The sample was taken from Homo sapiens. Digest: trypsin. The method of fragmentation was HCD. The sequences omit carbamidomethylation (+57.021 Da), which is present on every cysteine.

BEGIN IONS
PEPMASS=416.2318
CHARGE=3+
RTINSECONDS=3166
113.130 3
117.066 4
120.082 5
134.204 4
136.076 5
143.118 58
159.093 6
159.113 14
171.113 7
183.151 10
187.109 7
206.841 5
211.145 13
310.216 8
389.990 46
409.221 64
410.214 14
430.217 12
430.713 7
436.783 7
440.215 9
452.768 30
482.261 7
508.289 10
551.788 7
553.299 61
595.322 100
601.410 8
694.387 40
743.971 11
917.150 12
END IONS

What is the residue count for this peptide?
Residue count: 12.

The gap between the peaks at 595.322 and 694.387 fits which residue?
Observed 99.065, residue mass 99.068, matched to valine (V).

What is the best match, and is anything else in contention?
GIGDPLVSVYAR
Estimated probability: 99%

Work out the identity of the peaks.
136.076 = imm. Y | 143.118 = a2 | 159.113 = internal VS-CO | 171.113 = b2 | 183.151 = internal PL-CO | 187.109 = internal VS | 211.145 = internal PL | 310.216 = internal PLV | 409.221 = y3 | 440.215 = b5 | 452.768 = y8++ | 508.289 = y4 | 553.299 = b6 | 595.322 = y5 | 694.387 = y6

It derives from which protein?
VPS35 endosomal protein-sorting factor-like (VPS35L, Q7Z3J2), residues 325 to 336.

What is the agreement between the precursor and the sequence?
The calculated m/z is 416.2312, so the error is +1.5 ppm.

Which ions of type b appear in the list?
b2, b5 and b6.

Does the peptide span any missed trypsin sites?
None were missed.